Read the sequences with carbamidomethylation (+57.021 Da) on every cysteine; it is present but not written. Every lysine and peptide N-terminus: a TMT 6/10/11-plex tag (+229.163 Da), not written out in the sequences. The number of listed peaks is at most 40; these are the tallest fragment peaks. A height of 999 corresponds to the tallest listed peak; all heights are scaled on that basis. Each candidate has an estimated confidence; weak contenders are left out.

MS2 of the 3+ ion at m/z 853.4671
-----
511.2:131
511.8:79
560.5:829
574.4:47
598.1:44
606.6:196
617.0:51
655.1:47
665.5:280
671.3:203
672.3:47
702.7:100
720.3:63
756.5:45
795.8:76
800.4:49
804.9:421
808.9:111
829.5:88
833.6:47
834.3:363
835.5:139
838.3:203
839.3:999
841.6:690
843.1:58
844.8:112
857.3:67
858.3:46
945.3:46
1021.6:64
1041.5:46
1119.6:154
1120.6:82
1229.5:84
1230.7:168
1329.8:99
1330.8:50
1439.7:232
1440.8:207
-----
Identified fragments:
574.4 → y3
671.3 → y4
838.3 → y5
1119.6 → y8
560.5 → y8^2+
1329.8 → y10
665.5 → y10^2+
945.3 → y16^2+
598.1 → b4
756.5 → b6
857.3 → b7
1229.5 → b11
1439.7 → b13
720.3 → b13^2+
804.9 → b15^2+
511.2 → y8-98^2+
839.3 → b7-18
829.5 → a7
672.3 → y4 13C
858.3 → b7 13C
1120.6 → y8 13C
1330.8 → y10 13C
1440.8 → b13 13C
Sequence: TAPVASTPSSTPIPALS(+79.97)PPTK - 99%
Chemical formula: C106[13C]8H191N24[15N]2O37P | Precursor mass error: -0.6 ppm | Source protein: Pogo transposable element with ZNF domain (POGZ, Q7Z3K3) | Location: 429-449 | Species: Homo sapiens | Precursor neutral mass: 2557.379 Da | Stretches of unproven order: T1-V4, P8-T11, P12-I13, P14-A15, P19-K21

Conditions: Sample organism: Homo sapiens. The sample: strain: HEK293T; material: cells; extract: phosphopeptide enrichment (Fe-NTA); fraction: 6. Proteins were digested with trypsin. MS instrument: Orbitrap Fusion Lumos | fragmentation: CID. Fragments were measured at unit resolution, so match them within 0.5 m/z.